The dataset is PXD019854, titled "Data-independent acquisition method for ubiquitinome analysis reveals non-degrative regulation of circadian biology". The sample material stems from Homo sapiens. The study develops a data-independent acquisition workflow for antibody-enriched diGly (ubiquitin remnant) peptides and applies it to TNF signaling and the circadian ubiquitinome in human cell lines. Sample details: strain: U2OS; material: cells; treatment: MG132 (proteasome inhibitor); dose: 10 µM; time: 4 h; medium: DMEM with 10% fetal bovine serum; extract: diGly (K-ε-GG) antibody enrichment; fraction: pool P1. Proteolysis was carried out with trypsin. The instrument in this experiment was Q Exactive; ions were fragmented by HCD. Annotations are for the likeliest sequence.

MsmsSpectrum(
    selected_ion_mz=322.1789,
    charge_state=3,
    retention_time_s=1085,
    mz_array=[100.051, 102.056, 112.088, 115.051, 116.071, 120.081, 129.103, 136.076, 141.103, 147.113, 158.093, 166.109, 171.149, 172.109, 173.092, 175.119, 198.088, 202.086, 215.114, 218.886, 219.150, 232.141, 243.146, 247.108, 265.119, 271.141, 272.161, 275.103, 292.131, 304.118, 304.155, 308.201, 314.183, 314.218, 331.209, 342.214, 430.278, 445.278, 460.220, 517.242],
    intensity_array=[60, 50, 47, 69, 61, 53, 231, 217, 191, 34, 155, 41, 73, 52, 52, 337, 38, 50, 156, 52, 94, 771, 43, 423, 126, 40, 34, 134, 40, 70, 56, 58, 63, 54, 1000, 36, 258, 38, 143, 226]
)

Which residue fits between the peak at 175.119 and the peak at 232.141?
The gap amounts to 57.022; the matching residue is glycine (G) at residue mass 57.021.

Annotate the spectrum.
175.12 y1 | 232.14 y2 | 331.21 y3 | 166.11 y3++ | 430.28 y4 | 158.09 y1-NH3 | 215.11 y2-NH3 | 314.18 y3-NH3 | 275.10 b2-H2O | 517.24 b3-H2O | 102.06 a1 | 265.12 a2 | 314.22 internal K[GG]V-CO | 342.21 internal K[GG]V | 112.09 Imm-R-NH3 | 136.08 Imm-Y

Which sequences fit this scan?
EYK[GG]VVGR (99%)

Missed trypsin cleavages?
Zero.

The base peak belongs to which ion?
The identity of the m/z 331.209 peak is y3: the last 3 residues (VGR), charge 1+.